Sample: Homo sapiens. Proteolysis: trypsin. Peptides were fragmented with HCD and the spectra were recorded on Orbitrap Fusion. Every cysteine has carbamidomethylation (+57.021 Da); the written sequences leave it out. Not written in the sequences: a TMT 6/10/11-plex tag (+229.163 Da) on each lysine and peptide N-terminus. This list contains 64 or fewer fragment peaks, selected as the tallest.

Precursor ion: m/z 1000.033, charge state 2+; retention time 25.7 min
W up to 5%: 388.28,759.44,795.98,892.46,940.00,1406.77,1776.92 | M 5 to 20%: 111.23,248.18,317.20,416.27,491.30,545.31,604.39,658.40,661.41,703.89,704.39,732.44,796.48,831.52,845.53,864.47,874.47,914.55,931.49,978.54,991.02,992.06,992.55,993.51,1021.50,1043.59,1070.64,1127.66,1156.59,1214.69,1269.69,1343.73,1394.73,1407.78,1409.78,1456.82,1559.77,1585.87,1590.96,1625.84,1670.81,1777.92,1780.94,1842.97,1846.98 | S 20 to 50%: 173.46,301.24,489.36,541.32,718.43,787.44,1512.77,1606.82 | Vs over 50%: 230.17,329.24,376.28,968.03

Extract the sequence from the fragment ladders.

For precursor m/z 1000.033 and charge 2+: neutral mass 1998.051 Da.

Start at 19.018 (water plus a proton) and follow the y series from the C-terminus:
y1 376.28: +357.26 = K(+229.16)
y2 491.30: +115.02 = D
y3 604.39: +113.09 = L/I
y4 661.41: +57.02 = G
y5 718.43: +57.02 = G
y6 831.52: +113.09 = L/I
y7 978.54: +147.02 = M(+15.99)
y(n) 1670.81: +692.27 = residues left unassigned
Last y ion to whole peptide (MH+): 328.25 = V with the terminal +229.16

Series: b; read from: N-terminus; start: a proton (1.007):
b1 329.24: +328.23 = V with the terminal +229.16
b3 541.32: +212.08 = a mass that would fit D + P
b(n) 892.46: +351.14 = residues left unassigned
b(n) 1021.50: +129.04 = E

What the steps support is V(212.08 Da)(351.14 Da)EM(ox)LGGLDK; they leave the rest open. I and L are not distinguished.

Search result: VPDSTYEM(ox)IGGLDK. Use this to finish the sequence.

212.08: PD, 212.080 by calculation
351.14: STY, 351.143 by calculation
Peptide mass: 1998.039 Da (calculated).

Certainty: fairly confident
Peaks accounted for:
- 376.28: y1
- 491.30: y2
- 604.39: y3
- 661.41: y4
- 718.43: y5
- 831.52: y6
- 978.54: y7
- 1670.81: y13
- 329.24: b1
- 541.32: b3
- 892.46: b6
- 1021.50: b7
- 914.55: y7-CH4SO
- 1043.59: y8-CH4SO
- 1394.73: y11-CH4SO
- 1606.82: y13-CH4SO
- 1559.77: b13-CH4SO
- 301.24: a1
- 864.47: a6
- 993.51: a7
- 968.03: parent-CH4SO 2+
- 991.02: parent-H2O 2+
- 230.17: tag ion